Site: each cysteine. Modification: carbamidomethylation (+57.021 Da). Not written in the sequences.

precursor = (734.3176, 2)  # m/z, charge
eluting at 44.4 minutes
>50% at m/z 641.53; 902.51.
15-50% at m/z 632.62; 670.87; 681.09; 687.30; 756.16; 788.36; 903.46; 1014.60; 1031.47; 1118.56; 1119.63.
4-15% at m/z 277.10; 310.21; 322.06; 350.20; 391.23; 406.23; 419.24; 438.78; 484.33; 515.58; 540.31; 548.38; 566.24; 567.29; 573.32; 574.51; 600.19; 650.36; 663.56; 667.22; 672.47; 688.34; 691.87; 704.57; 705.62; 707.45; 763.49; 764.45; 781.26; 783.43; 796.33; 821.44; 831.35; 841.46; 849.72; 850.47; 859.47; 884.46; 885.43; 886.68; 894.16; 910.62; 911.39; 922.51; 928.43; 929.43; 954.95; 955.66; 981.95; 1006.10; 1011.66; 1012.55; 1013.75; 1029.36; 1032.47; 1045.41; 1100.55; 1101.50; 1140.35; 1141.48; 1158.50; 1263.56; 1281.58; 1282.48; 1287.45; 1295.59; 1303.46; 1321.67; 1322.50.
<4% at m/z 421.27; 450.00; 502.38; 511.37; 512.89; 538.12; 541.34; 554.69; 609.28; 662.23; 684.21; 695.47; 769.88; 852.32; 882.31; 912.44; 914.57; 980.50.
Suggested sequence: ADYSENTFTEYK
Chance of being right: 99%
Other contenders: none
Formula: C65H90N14O25
Precursor error: +0.3 ppm
Share of listed intensity explained: 49%
Bond coverage: 10 of 11
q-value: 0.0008
Specificity: one end was not made by the enzyme
Order not fixed by the main ion series: A1-D2
Marked peaks: y10^2+ at 641.53, y7 at 902.51, y8 at 1031.47, y9 at 1118.56, y5 at 687.30, y7 13C at 903.46, y6 at 788.36, y2 at 310.21, y4 at 540.31, y7-H2O at 884.46, b10-NH3 at 1141.48, y10 at 1281.58, y9-NH3 at 1101.50, y8 13C at 1032.47, b8 at 928.43, b4-H2O at 419.24, b11-H2O at 1303.46, y10 13C at 1282.48, y9-H2O at 1100.55, y5 13C at 688.34, b8 13C at 929.43, b11 at 1321.67, b9 at 1029.36, b10 at 1158.50, b11 13C at 1322.50, b5 at 566.24, b7 at 781.26, y10-H2O at 1263.56, b3 at 350.20, y4 13C at 541.34, b6-H2O at 662.23, y3-H2O at 421.27

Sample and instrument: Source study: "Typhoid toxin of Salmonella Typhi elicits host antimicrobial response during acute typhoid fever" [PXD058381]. Species of origin: Homo sapiens. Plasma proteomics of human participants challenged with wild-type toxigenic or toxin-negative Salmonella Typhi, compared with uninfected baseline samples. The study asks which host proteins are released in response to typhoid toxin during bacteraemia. The sample: material: blood plasma, immunodepleted of 14 abundant proteins. For digestion, trypsin was used. Acquired on LTQ Orbitrap Elite with CID. The fragment scans are low resolution (about ±0.5 m/z).